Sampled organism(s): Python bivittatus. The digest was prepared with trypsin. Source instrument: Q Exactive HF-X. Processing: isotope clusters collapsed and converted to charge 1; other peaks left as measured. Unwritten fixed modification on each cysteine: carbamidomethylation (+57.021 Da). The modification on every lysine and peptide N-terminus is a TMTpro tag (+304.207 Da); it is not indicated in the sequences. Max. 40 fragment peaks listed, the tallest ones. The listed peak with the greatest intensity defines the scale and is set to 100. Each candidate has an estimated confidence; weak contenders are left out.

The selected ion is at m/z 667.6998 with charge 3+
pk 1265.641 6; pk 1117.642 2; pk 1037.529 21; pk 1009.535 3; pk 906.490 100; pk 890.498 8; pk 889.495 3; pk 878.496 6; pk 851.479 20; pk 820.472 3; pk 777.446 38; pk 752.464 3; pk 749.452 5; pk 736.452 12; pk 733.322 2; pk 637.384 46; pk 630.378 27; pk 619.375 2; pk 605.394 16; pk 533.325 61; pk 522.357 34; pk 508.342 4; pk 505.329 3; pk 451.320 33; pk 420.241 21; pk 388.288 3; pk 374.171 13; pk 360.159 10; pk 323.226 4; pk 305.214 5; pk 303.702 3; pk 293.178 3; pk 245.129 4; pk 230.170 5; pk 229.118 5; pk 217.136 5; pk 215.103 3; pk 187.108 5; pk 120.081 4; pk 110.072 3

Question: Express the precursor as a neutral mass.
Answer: (m/z − 1.00728) × 3 = 2000.078 Da.

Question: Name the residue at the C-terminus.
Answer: That is lysine (K).

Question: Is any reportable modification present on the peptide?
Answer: No modifications to list.

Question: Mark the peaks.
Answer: Imm-F = 120.081 | internal-DV-CO = 187.108 | internal-DV = 215.103 | internal-LD = 229.118 | internal-PF = 245.129 | whole tag = 305.214 | internal-MLD = 360.159 | internal-PFE = 374.171 | b1 = 420.241 | y1 = 451.320 | a2 = 505.329 | y2 = 522.357 | b2 = 533.325 | y3-H2O = 619.375 | b3 = 630.378 | y3 = 637.384 | internal-PFEMLD = 733.322 | y4 = 736.452 | a4 = 749.452 | b4 = 777.446 | y5 = 851.479 | a5 = 878.496 | b5 = 906.490 | a6 = 1009.535 | b6 = 1037.529 | b8 = 1265.641

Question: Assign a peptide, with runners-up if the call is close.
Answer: DLPFEMLDVDAK, 99%

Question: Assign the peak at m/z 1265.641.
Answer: For m/z 1265.641, the assignment is b8: the first 8 residues (DLPFEMLD), charge 1+.

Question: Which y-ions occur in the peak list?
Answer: y1, y2, y3, y4 and y5.

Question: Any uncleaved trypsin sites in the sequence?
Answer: No.